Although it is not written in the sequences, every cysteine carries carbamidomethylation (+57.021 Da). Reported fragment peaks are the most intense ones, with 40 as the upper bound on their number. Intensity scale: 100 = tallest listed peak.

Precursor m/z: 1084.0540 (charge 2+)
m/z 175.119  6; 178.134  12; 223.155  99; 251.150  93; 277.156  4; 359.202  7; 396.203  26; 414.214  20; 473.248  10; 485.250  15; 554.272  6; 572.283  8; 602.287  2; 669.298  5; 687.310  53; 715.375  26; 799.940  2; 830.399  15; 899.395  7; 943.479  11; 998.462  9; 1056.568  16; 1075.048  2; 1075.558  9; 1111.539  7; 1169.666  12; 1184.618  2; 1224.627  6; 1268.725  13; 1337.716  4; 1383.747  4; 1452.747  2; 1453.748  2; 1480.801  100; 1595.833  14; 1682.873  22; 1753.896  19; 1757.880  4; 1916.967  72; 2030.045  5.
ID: HIYASDPDVILIDLENPSR (confident, 99%)
Elemental formula: C96H151N25O32
Share of listed intensity explained: 96%
Bonds covered: 17 of 18
Residues the ladder does not order: P17-S18
Annotation: 1480.801: y13, 223.155: a2, 251.150: b2, 1916.967: y17, 687.310: b6, 715.375: y6, 396.203: b3-H2O, 1682.873: y15, 414.214: b3, 1753.896: y16, 1056.568: y9, 485.250: b4, 830.399: y7, 1595.833: y14, 1268.725: y11, 1169.666: y10, 943.479: y8, 473.248: y4, 998.462: b9, 572.283: b5, 899.395: b8, 359.202: y3, 1111.539: b10, 175.119: y1, 1224.627: b11, 554.272: b5-H2O, 669.298: b6-H2O, 2030.045: y18, 1383.747: y12, 1337.716: b12, 277.156: int. IY, 1075.048: p-H2O++, 1453.748: b13 iso1, 602.287: y5, 1452.747: b13

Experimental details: The biological source of the sample is Methylocystis hydrogenophila. Conditions of this sample: strain: SC2; material: cells. Peptides were generated by digestion with trypsin. Mass spectrometer: Q Exactive.